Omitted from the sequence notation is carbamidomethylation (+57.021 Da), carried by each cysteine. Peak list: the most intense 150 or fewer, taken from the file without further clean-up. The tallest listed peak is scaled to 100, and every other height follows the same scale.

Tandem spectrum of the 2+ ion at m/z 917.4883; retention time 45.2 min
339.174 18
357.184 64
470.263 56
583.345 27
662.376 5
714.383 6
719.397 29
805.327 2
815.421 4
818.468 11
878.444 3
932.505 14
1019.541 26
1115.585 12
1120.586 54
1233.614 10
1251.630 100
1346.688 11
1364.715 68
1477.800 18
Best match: [Formyl]-NTLLIMTSNVGSSVIEK
Conf.: 85%
Also possible: NT[Formyl]LLIMTSNVGSSVIEK (5%)
The peaks do not settle the modification site.
Modifications: formylation on the N-terminus
Error: +3.6 ppm
Intensity explained: 98%
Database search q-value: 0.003
Observed mass: 1832.962 Da
Fragment ions under the best match:
662.38 y(6)
719.40 y(7) +G
818.47 y(8) +V
932.51 y(9) +N
1019.54 y(10) +S
1120.59 y(11) +T
1251.63 y(12) +M
1364.72 y(13) +I
1477.80 y(14) +L
357.18 b(3) +[Formyl]-NTL
470.26 b(4) +L
583.35 b(5) +I
714.38 b(6) +M
1115.59 b(10)
1346.69 b(13) +GSS
1233.61 y(12)-H2O
339.17 b(3)-H2O

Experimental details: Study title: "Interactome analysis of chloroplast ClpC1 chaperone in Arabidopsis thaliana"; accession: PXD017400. Source organism: Arabidopsis thaliana. The digesting enzyme was trypsin. The data come from Q Exactive.